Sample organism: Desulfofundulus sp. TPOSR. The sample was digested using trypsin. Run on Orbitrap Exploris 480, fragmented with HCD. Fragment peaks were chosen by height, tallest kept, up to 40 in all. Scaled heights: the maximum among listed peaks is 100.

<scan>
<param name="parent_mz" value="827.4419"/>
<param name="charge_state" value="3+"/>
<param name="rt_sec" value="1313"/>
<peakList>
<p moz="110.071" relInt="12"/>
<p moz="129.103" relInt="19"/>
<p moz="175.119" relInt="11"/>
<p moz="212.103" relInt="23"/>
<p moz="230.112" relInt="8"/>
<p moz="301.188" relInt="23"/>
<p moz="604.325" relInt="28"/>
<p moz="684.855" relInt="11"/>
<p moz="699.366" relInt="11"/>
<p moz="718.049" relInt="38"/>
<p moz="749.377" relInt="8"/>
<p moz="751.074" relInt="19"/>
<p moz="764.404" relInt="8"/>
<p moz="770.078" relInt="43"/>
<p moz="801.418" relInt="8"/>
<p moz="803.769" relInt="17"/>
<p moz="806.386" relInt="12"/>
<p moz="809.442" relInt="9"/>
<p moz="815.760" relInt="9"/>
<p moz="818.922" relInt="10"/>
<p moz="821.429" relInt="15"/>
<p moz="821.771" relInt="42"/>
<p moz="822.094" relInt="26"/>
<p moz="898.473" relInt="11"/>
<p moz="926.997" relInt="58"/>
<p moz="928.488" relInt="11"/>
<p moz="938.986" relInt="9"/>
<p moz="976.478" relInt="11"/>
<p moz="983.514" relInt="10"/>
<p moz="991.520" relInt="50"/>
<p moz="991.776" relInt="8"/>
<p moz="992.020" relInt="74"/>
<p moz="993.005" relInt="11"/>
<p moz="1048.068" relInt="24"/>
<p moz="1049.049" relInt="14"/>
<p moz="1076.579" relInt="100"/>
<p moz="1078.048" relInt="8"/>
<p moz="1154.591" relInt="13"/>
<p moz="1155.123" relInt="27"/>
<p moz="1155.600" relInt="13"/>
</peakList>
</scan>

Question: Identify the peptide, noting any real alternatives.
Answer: ATGVGLEGGKIERVHSGIDMGAGIR, confident

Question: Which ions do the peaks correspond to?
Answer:
175.119  y1
604.325  y6
976.478  y10
684.855  y13^2+
749.377  y14^2+
898.473  y17^2+
926.997  y18^2+
991.520  y19^2+
1048.068  y20^2+
1076.579  y21^2+
1154.591  y23^2+
770.078  y23^3+
230.112  b3
938.986  b19^2+
212.103  b3-H2O
821.429  p-H2O^3+
821.771  p-NH3^3+
110.071  H immonium
992.020  y19^2+ isotope